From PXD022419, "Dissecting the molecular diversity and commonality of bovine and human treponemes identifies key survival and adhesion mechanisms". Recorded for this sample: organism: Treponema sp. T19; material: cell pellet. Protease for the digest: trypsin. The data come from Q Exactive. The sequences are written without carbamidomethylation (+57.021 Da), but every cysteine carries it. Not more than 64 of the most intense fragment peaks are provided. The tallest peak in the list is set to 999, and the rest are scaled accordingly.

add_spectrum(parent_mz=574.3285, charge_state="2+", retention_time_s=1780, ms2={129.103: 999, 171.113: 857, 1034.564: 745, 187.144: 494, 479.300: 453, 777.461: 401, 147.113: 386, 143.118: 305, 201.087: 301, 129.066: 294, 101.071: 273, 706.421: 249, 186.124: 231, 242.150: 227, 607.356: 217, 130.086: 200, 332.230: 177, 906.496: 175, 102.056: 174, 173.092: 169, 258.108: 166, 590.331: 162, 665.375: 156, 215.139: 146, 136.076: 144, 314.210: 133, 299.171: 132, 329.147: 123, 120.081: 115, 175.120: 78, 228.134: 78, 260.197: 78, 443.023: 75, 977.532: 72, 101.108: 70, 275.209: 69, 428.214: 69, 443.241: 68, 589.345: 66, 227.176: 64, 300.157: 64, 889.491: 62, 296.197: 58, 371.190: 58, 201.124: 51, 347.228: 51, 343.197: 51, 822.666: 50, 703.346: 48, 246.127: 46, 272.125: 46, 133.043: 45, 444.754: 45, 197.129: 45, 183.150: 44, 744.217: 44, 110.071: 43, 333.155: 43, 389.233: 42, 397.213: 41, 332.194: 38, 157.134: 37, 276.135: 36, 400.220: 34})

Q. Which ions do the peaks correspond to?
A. 147.11 -> y1 +K; 275.21 -> y2 +K; 332.23 -> y3 +G; 479.30 -> y4 +F; 607.36 -> y5 +Q; 706.42 -> y6 +V; 777.46 -> y7 +A; 389.23 -> y7^2+; 906.50 -> y8 +E; 977.53 -> y9 +A; 1034.56 -> y10 +G; 171.11 -> b2 +IG; 242.15 -> b3 +A; 371.19 -> b4 +E; 129.10 -> y1-H2O; 130.09 -> y1-NH3; 590.33 -> y5-NH3; 889.49 -> y8-NH3; 444.75 -> y8-H2O^2+; 143.12 -> a2; 343.20 -> a4; 129.07 -> GA internal; 173.09 -> AE-CO internal; 186.12 -> GK internal; 201.09 -> AE internal; 228.13 -> VQ internal; 258.11 -> GAE internal; 272.13 -> AEA internal; 276.14 -> QF internal; 299.17 -> AVQ internal; 300.16 -> EAV internal; 329.15 -> GAEA internal; 333.16 -> QFG internal; 428.21 -> EAVQ internal; 101.07 -> Imm-Q; 101.11 -> Imm-K; 102.06 -> Imm-E; 120.08 -> Imm-F

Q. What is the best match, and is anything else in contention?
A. IGAEAVQFGKK
Posterior probability: 99%
Alternatives: n/a

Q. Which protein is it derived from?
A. Alcohol dehydrogenase iron-type/glycerol dehydrogenase GldA domain-containing protein (HMPREF9195_00944, A0AA87NMD1, Treponema medium), residues 22 to 32.

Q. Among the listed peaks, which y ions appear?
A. y1, y2, y3, y4, y5, y6, y7, y8, y9 and y10.